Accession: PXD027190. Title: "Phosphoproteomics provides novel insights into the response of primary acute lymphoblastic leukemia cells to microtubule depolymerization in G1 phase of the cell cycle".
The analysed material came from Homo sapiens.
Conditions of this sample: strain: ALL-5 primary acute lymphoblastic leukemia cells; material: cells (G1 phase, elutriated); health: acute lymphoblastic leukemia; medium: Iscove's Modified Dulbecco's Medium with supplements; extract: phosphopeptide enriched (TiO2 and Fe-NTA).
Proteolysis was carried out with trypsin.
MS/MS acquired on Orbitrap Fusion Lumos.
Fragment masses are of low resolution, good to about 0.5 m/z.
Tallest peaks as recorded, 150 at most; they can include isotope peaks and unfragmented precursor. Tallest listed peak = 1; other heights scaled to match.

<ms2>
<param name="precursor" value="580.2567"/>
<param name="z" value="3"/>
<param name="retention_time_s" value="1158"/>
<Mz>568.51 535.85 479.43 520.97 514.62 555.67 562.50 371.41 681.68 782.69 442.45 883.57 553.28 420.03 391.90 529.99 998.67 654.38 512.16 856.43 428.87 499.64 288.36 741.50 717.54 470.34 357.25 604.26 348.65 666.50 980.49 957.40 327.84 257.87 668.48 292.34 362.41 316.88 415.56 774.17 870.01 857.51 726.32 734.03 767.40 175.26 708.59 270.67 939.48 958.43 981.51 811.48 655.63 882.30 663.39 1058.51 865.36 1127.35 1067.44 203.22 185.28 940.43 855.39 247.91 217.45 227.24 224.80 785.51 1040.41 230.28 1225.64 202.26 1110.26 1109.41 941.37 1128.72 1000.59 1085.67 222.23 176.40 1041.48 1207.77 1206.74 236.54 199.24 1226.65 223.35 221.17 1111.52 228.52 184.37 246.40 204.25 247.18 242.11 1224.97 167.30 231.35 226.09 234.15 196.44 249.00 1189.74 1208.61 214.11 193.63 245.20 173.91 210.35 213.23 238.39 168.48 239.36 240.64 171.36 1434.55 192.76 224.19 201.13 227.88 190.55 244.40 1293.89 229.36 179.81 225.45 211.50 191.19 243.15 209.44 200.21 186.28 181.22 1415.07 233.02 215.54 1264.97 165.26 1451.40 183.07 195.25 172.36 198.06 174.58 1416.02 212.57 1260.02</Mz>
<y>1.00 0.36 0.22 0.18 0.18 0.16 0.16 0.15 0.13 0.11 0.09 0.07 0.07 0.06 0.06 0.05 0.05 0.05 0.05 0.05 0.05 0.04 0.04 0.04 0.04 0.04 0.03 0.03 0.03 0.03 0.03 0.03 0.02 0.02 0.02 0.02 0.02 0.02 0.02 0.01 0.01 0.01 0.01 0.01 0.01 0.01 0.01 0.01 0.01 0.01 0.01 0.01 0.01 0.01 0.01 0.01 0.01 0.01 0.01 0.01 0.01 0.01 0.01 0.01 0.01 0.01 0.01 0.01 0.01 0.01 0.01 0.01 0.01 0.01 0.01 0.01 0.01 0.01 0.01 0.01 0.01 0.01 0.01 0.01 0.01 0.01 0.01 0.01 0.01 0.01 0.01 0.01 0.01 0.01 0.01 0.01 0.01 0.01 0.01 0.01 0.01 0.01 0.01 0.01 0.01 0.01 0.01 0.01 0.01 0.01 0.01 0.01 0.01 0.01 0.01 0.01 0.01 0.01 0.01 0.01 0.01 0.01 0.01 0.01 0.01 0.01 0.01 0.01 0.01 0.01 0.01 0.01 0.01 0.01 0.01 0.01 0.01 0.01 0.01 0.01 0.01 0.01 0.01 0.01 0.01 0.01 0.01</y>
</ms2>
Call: (+229.16)-YM(+15.99)NSDTTS(+79.97)PELR
Confidence: 98%
PTMs: a TMT 6/10/11-plex tag on the N-terminus, oxidation on M2 and phosphorylation on S8
Theoretical neutral mass: 1737.7484 Da
Explained intensity: 43%
Cleavages seen: 7 of 11
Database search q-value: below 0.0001
Protein: Paired amphipathic helix protein Sin3a (SIN3A, Q96ST3)
Neutral mass: 1737.748 Da
Residues the ladder does not order: Y1-N3, P9-E10, L11-R12
Assignments: 288.36 y2, 514.62 y4, 257.87 y4²⁺, 681.68 y5, 782.69 y6, 391.90 y6²⁺, 883.57 y7, 442.45 y7²⁺, 998.67 y8, 654.38 b3, 327.84 b3²⁺, 741.50 b4, 371.41 b4²⁺, 856.43 b5, 428.87 b5²⁺, 957.40 b6, 479.43 b6²⁺, 529.99 b7²⁺, 980.49 y8-H2O, 470.34 b6-H2O²⁺, 520.97 b7-H2O²⁺, 717.54 b10-H2O²⁺, 857.51 b5+i, 958.43 b6+i, 981.51 y8-H2O+i